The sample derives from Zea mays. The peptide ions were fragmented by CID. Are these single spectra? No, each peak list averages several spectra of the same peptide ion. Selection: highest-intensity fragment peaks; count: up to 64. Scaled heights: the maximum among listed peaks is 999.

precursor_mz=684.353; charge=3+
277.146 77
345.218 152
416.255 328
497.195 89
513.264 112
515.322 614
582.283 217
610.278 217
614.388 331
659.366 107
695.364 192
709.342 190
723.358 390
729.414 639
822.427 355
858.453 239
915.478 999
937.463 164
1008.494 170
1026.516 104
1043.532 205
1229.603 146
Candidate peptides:
1) LYGEFLVN(deam)AQGEDVVAGIR (0.99)
Chemical formula: C92H143N23O30; Monoisotopic mass: 2050.0371 Da; Bonds covered: 13 of 18; Residues the ladder does not order: L1-Y2, G3-F5, G17-R19
Ion assignments: 277.146 -> b2, 345.218 -> y3, 416.255 -> y4, 497.195 -> int(YGEF), 513.264 -> y10-H2O 2+, 515.322 -> y5, 582.283 -> a5, 610.278 -> b5, 614.388 -> y6, 695.364 -> a6, 723.358 -> b6, 729.414 -> y7, 822.427 -> b7, 858.453 -> y8, 915.478 -> y9, 937.463 -> b8, 1008.494 -> b9, 1026.516 -> y10-NH3, 1043.532 -> y10, 1229.603 -> y12